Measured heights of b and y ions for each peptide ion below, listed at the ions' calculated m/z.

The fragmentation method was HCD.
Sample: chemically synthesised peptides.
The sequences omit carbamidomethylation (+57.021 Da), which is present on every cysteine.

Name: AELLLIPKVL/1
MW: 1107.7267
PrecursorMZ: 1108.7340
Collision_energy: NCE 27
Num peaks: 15
201.087 1 b2+
231.170 1 y2+
314.171 9 b3+
359.265 2 y3+
427.255 27 b4+
456.318 100 y4+
540.339 78 b5+
569.402 11 y5+
653.423 37 b6+
682.486 4 y6+
750.476 1 b7+
795.570 1 y7+
878.571 1 b8+
908.654 3 y8+
977.639 33 b9+

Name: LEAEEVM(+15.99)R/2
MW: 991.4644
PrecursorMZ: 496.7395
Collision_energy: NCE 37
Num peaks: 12
175.119 31 y1+
243.134 100 b2+
314.171 10 b3+
322.154 15 y2+
340.158 3 y5++
421.223 23 y3+
443.214 1 b4+
550.265 32 y4+
572.256 1 b5+
679.308 23 y5+
750.345 69 y6+
879.388 18 y7+

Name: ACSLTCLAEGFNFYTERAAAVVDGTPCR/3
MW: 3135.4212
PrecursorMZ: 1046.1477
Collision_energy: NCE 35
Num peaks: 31
175.119 24 y1+
232.075 19 b2+
319.107 15 b3+
432.191 11 b4+
432.202 11 y3+
533.239 4 b5+
533.250 4 y4+
590.271 100 y5+
636.828 7 y12++
705.298 8 y6+
751.873 3 y14++
804.367 6 y7+
833.404 3 y15++
903.435 7 y8+
963.960 8 y17++
974.472 7 y9+
1037.494 9 y18++
1045.510 6 y10+
1066.005 23 y19++
1116.547 7 y11+
1130.526 15 y20++
1166.045 17 y21++
1167.038 20 b21++
1222.587 9 y22++
1272.648 5 y12+
1302.597 12 b24++
1302.602 12 y23++
1353.120 12 b25++
1353.126 12 y24++
1409.668 3 y25++
1453.184 3 y26++

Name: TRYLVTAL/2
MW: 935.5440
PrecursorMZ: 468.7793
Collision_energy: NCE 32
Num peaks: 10
132.102 100 y1+
203.139 62 y2+
258.156 8 b2+
304.187 7 y3+
367.713 7 b6++
421.219 12 b3+
534.303 60 b4+
633.372 70 b5+
734.420 70 b6+
805.457 52 b7+

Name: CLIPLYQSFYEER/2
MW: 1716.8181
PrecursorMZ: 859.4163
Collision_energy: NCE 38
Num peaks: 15
175.119 19 y1+
274.122 87 b2+
304.162 17 y2+
387.206 22 b3+
433.204 5 y3+
484.259 1 b4+
596.267 7 y4+
666.317 2 y10++
743.336 8 y5+
830.368 19 y6+
958.427 16 y7+
1121.490 31 y8+
1234.574 11 y9+
1331.627 100 y10+
1444.711 5 y11+

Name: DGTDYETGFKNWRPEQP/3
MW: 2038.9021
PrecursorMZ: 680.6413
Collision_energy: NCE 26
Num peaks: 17
116.071 47 y1+
173.056 7 b2+
274.103 7 b3+
389.130 5 b4+
470.225 4 y4+
626.326 4 y5+
629.820 5 y10++
680.344 100 y11++
744.865 21 y12++
812.405 7 y6+
826.397 47 y13++
883.910 57 y14++
898.897 6 b15++
926.448 7 y7+
934.434 20 y15++
962.927 26 b16++
962.945 26 y16++

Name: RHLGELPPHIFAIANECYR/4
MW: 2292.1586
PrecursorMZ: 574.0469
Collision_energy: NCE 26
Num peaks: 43
175.119 4 y1+
204.129 1 b3++
232.640 2 b4++
249.610 1 y3++
294.167 3 b2+
297.161 5 b5++
314.131 1 y4++
338.182 7 y2+
346.526 9 b9+++
353.703 8 b6++
371.153 4 y5++
384.221 8 b10+++
402.230 4 b7++
406.671 4 y6++
407.251 1 b3+
433.244 7 b11+++
450.756 1 b8++
456.923 20 b12+++
494.617 1 b13+++
498.213 19 y3+
518.296 2 b14+++
519.286 20 b9++
556.311 1 b15+++
575.828 13 b10++
593.315 11 b5+
599.325 1 b16+++
627.255 17 y4+
649.362 19 b11++
684.880 100 b12++
697.338 1 y11++
706.399 8 b6+
741.298 29 y5+
741.422 31 b13++
776.941 16 b14++
794.390 9 y13++
803.452 2 b7+
812.336 18 y6+
833.962 7 b15++
898.484 2 b16++
925.420 3 y7+
996.457 2 y8+
1037.564 1 b9+
1143.525 3 y9+

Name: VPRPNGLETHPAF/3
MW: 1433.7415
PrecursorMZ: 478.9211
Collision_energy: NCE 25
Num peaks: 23
166.086 3 y1+
197.128 1 b2+
237.123 2 y2+
311.177 3 b6++
334.176 22 y3+
367.719 2 b7++
407.708 1 y7++
432.240 1 b8++
471.235 1 y4+
541.767 1 y10++
551.294 3 b10++
564.325 1 b5+
572.283 5 y5+
599.820 1 b11++
619.817 6 y11++
621.347 13 b6+
635.339 4 b12++
668.344 100 y12++
701.325 13 y6+
734.431 2 b7+
814.409 1 y7+
863.473 1 b8+
964.521 2 b9+

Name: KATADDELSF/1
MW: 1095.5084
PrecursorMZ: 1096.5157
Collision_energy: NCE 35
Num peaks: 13
166.086 3 y1+
200.139 31 b2+
253.118 11 y2+
301.187 33 b3+
366.202 3 y3+
372.224 44 b4+
487.251 100 b5+
602.278 99 b6+
731.321 87 b7+
796.336 1 y7+
844.405 70 b8+
897.384 2 y8+
931.437 32 b9+